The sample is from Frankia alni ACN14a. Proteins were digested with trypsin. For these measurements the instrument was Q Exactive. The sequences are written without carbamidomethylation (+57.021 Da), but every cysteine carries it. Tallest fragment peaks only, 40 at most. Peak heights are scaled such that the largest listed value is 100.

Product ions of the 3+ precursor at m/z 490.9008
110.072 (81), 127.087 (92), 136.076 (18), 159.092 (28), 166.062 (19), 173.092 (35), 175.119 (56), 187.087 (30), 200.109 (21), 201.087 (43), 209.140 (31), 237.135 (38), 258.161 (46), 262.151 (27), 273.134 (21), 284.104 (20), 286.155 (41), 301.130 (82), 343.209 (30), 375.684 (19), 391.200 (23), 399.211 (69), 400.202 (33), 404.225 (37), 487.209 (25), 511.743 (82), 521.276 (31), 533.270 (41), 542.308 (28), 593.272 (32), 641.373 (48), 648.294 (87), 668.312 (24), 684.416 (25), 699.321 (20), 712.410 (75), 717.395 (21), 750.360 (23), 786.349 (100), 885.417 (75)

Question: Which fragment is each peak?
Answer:
- 175.119: y1 +R
- 262.151: y2 +S
- 399.211: y3 +H
- 200.109: y3^2
- 699.321: y6 +NAD
- 786.349: y7 +S
- 885.417: y8 +V
- 511.743: y9^2 +H
- 593.272: y10^2 +Y
- 286.155: b2 +VW
- 258.161: a2
- 209.140: internal HV-CO
- 237.135: internal HV
- 273.134: internal YH-CO
- 301.130: internal YH
- 487.209: internal WYH
- 110.072: imm(H)
- 136.076: imm(Y)
- 159.092: imm(W)

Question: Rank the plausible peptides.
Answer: VWYHVSNADHSR
Match confidence: almost certain

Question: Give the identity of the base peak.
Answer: The identity of the m/z 786.349 peak is y7: the last 7 residues (SNADHSR), charge 1+.

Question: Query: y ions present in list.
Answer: y1, y2, y3, y6, y7, y8, y9 and y10.